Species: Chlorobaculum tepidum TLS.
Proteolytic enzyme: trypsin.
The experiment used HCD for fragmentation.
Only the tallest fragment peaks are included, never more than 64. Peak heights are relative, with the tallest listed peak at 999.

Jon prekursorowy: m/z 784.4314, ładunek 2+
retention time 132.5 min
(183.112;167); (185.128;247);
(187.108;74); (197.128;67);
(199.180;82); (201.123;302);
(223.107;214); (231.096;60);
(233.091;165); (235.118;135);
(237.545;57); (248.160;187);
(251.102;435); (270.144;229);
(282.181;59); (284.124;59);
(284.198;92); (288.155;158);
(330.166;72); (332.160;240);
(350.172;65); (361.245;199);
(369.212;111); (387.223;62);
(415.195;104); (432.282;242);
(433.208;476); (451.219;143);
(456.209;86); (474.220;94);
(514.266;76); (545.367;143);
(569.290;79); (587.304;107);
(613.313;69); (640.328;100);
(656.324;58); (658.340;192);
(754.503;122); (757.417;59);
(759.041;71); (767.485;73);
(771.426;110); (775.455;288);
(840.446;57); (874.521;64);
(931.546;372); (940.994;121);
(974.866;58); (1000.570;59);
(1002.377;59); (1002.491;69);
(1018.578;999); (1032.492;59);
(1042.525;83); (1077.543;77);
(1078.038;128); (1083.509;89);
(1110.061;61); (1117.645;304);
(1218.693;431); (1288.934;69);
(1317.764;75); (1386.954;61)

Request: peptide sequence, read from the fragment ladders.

The precursor is at m/z 784.4314, its charge is 2+, and its neutral mass is 1566.848 Da.

Starting from water plus a proton (19.018), the y series reads from the C-terminus:
y2 248.160: +229.142 = a gap consistent with K + T
y3 361.245: +113.085 = L/I
y4 432.282: +71.037 = A
y5 545.367: +113.085 = L/I
y7 775.455: +230.088 = a gap consistent with E + T
y8 874.521: +99.066 = V
y9 931.546: +57.025 = G
y10 1018.578: +87.032 = S
y11 1117.645: +99.067 = V
y12 1218.693: +101.048 = T
y13 1317.764: +99.071 = V
How far from the last y ion to MH+? 250.09 = a gap consistent with C + F, or S + Y

b ions in order from the N-terminus, measured from a proton (1.007):
b2 251.102: +250.095 = a gap consistent with C + F, or S + Y
b3 350.172: +99.070 = V
b4 451.219: +101.047 = T

From these steps alone: [250.095]VTVSGV[230.088]LAL[229.142]. L = Leu or Ile.

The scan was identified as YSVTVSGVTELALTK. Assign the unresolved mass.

250.095 Da is YS, whose residues add up to 250.095.
230.088 Da is TE, whose residues add up to 230.090.
229.142 Da is TK, whose residues add up to 229.143.
Peptide mass: 1566.850 Da (calculated).

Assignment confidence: 99%
Interpreted peaks:
248.160: y2
361.245: y3
432.282: y4
545.367: y5
775.455: y7
874.521: y8
931.546: y9
1018.578: y10
1117.645: y11
1218.693: y12
1317.764: y13
251.102: b2
350.172: b3
451.219: b4
1000.570: y10-H2O
233.091: b2-H2O
332.160: b3-H2O
433.208: b4-H2O
223.107: a2
183.112: VT-H2O internal
185.128: LA internal
187.108: SV internal
201.123: VT internal
231.096: TE internal
270.144: SVT-H2O internal
288.155: SVT internal
330.166: VTE internal
387.223: SVTV internal